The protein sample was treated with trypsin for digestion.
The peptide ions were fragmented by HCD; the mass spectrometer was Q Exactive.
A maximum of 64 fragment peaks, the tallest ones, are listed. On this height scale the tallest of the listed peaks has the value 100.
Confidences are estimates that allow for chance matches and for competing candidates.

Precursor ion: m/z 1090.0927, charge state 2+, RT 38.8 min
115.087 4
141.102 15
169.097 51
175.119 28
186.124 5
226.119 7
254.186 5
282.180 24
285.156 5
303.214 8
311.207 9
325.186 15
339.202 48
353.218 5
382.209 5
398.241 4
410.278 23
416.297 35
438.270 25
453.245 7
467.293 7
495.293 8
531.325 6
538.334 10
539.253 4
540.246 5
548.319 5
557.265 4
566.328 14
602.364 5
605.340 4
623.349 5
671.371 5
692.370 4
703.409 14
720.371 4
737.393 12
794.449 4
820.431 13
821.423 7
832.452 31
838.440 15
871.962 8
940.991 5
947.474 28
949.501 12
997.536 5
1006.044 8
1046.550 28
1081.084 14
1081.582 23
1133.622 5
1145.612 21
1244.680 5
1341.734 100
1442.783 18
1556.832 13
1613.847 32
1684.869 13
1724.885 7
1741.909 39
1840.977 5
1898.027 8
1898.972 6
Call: PAIGVGAGNTPVVVDETADIKR (confidence 0.99)
PTMs: none; Elemental formula: C94H159N27O32; Explained intensity: 89%
Peak assignments: [(141.10, "a2"), (169.10, "b2"), (175.12, "y1"), (254.19, "a3"), (282.18, "b3"), (285.16, "int(GVGA)"), (303.21, "y2"), (311.21, "a4"), (339.20, "b4"), (410.28, "a5"), (416.30, "y3"), (438.27, "b5"), (467.29, "a6"), (495.29, "b6"), (531.33, "y4"), (538.33, "a7"), (548.32, "b7-H2O"), (566.33, "b7"), (602.36, "y5"), (605.34, "b8-H2O"), (623.35, "b8"), (671.37, "y12²⁺"), (703.41, "y6"), (720.37, "b9-NH3"), (737.39, "b9"), (820.43, "b10-H2O"), (832.45, "y7"), (838.44, "b10"), (940.99, "y19-NH3²⁺"), (947.47, "y8"), (949.50, "y19²⁺"), (997.54, "y20-NH3²⁺"), (1006.04, "y20²⁺"), (1046.55, "y9"), (1081.08, "parent-H2O²⁺"), (1081.58, "parent-NH3²⁺"), (1133.62, "b13"), (1145.61, "y10"), (1244.68, "y11"), (1341.73, "y12"), (1442.78, "y13"), (1556.83, "y14"), (1613.85, "y15"), (1684.87, "y16"), (1724.89, "y17-NH3"), (1741.91, "y17"), (1840.98, "y18")]